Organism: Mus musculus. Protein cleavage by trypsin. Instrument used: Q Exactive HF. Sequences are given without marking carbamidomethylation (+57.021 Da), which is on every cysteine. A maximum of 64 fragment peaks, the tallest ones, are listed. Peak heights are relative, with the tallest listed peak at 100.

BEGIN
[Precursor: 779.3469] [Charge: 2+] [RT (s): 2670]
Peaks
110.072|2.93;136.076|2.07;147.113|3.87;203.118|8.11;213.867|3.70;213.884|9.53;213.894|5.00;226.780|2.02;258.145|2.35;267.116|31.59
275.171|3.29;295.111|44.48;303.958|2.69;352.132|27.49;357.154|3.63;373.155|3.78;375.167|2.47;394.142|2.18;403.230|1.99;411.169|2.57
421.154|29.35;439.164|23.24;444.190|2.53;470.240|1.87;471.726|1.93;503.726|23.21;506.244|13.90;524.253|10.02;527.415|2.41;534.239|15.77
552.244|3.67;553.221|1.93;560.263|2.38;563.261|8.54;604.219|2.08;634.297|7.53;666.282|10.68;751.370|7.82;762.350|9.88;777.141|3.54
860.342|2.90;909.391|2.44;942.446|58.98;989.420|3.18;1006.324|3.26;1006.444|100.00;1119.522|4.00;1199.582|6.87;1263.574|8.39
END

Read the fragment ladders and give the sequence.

Neutral mass 1556.679 Da (precursor m/z 779.3469, 2+).

y ions: C-terminus first, starting mass water plus a proton (19.018):
y1 147.113: +128.095 = K
y2 275.171: +128.058 = Q
y3 403.230: +128.059 = Q
y4 563.261: +160.031 = C(+57.02)
y5 634.297: +71.036 = A
y6 762.350: +128.053 = Q
y7 909.391: +147.041 = M(+15.99)
y8 1006.444: +97.053 = P
y9 1119.522: +113.078 = L/I
y11 1263.574: +144.052 = possibly G + S
Subtracting the last y ion from MH+: 294.11 = possibly F + M(+15.99), or M + Y

b series, read from the N-terminus, beginning at a proton (1.007):
b2 295.111: +294.104 = possibly F + M(+15.99), or M + Y
b3 352.132: +57.021 = G
b4 439.164: +87.032 = S
b5 552.244: +113.080 = L/I

Sequence with mass gaps: [gap 294.104]GSLPM(ox)QACQQK. Mass does not tell L from I, so L stands for either.

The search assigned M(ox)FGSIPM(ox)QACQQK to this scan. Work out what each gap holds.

- M(ox)F: calculated 294.104, observed 294.104
Its calculated mass is 1556.679 Da, and the precursor gives 1556.679.

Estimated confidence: 99%
Peak assignments: [(147.113, "y1"), (258.145, "y2-NH3"), (267.116, "a2"), (275.171, "y2"), (295.111, "b2"), (352.132, "b3"), (373.155, "int(PM(ox)Q)"), (375.167, "b4-CH4SO"), (403.230, "y3"), (411.169, "a4"), (421.154, "b4-H2O"), (439.164, "b4"), (444.190, "int(PM(ox)QA)"), (471.726, "y8-CH4SO 2+"), (503.726, "y8 2+"), (524.253, "a5"), (534.239, "b5-H2O"), (552.244, "b5"), (560.263, "y9 2+"), (563.261, "y4"), (604.219, "int(PM(ox)QAC)"), (634.297, "y5"), (762.350, "y6"), (909.391, "y7"), (942.446, "y8-CH4SO"), (989.420, "y8-NH3"), (1006.444, "y8"), (1119.522, "y9"), (1199.582, "y11-CH4SO"), (1263.574, "y11")]